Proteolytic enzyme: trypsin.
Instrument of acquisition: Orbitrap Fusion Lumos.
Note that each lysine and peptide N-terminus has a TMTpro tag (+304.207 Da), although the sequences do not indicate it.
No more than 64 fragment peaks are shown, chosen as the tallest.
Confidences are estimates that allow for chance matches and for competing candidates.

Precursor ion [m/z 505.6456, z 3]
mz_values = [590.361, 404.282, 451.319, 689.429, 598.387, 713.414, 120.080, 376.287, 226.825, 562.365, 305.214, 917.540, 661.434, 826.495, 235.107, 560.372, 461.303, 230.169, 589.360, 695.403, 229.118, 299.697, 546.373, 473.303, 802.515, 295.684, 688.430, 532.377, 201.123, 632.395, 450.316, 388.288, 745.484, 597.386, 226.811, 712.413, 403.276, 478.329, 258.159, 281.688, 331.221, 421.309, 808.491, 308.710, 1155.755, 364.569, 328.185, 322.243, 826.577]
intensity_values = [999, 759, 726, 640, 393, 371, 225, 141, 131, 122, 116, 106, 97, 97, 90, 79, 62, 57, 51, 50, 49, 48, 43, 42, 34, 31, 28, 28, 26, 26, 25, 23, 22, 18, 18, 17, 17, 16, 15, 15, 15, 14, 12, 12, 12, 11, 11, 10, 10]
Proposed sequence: VWVLDFK 0.99
Modified residues: only the fixed ones; Formula: C62[13C]14H117N11[15N]4O16; Mass error: -0.3 ppm; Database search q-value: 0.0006; Precursor neutral mass: 1513.915 Da
Explained peaks: 451.319 is y1, 598.387 is y2, 299.697 is y2²⁺, 713.414 is y3, 826.495 is y4, 404.282 is b1, 590.361 is b2, 689.429 is b3, 802.515 is b4, 917.540 is b5, 695.403 is y3-H2O, 808.491 is y4-H2O, 376.287 is a1, 562.365 is a2, 661.434 is a3, 201.123 is internal-LD-CO, 229.118 is internal-LD, 328.185 is internal-VLD, 120.080 is immonium F, 305.214 is cleaved tag